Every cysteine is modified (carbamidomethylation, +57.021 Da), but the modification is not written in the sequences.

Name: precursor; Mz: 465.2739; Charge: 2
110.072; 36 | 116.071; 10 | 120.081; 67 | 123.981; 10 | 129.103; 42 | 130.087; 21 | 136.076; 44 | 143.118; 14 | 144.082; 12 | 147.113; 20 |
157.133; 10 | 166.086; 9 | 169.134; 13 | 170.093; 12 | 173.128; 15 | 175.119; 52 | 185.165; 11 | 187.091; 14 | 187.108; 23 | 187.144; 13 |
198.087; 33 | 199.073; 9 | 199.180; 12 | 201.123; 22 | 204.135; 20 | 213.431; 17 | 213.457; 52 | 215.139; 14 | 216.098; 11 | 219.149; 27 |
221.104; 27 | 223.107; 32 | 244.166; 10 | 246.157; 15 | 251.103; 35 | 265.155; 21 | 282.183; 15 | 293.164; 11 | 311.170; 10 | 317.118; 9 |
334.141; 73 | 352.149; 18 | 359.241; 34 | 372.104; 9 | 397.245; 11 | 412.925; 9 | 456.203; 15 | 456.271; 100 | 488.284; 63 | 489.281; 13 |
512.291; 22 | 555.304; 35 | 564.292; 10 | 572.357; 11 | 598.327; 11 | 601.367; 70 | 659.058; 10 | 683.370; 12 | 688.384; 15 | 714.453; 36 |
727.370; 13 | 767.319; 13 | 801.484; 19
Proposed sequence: QSILELAR
Reliability: 99%
Chemical formula: C40H72N12O13
Precursor mass error: -1.0 ppm
Share of listed intensity explained: 31%
Organism: Danio rerio
Ions assigned:
110.072; 36 <?> | 116.071; 10 <?> | 120.081; 67 <?> | 123.981; 10 <?> | 129.103; 42 <?> | 130.087; 21 <?> | 136.076; 44 <?> | 143.118; 14 <?> | 144.082; 12 <?> | 147.113; 20 <?> |
157.133; 10 <?> | 166.086; 9 <?> | 169.134; 13 <?> | 170.093; 12 <?> | 173.128; 15 <?> | 175.119; 52 <y1> | 185.165; 11 <?> | 187.091; 14 <?> | 187.108; 23 <?> | 187.144; 13 <?> |
198.087; 33 <b2-H2O> | 199.073; 9 <b2-NH3> | 199.180; 12 <?> | 201.123; 22 <?> | 204.135; 20 <?> | 213.431; 17 <?> | 213.457; 52 <?> | 215.139; 14 <?> | 216.098; 11 <b2> | 219.149; 27 <?> |
221.104; 27 <?> | 223.107; 32 <?> | 244.166; 10 <?> | 246.157; 15 <y2> | 251.103; 35 <?> | 265.155; 21 <?> | 282.183; 15 <?> | 293.164; 11 <?> | 311.170; 10 <b3-H2O> | 317.118; 9 <?> |
334.141; 73 <?> | 352.149; 18 <?> | 359.241; 34 <y3> | 372.104; 9 <?> | 397.245; 11 <?> | 412.925; 9 <?> | 456.203; 15 <?> | 456.271; 100 <parent-H2O++> | 488.284; 63 <y4> | 489.281; 13 <?> |
512.291; 22 <?> | 555.304; 35 <?> | 564.292; 10 <?> | 572.357; 11 <?> | 598.327; 11 <?> | 601.367; 70 <y5> | 659.058; 10 <?> | 683.370; 12 <?> | 688.384; 15 <?> | 714.453; 36 <y6> |
727.370; 13 <?> | 767.319; 13 <?> | 801.484; 19 <y7>

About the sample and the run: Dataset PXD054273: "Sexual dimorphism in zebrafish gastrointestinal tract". Material from Danio rerio was analysed. Proteins were digested with trypsin. Precursors were fragmented using HCD; instrument: Q Exactive HF.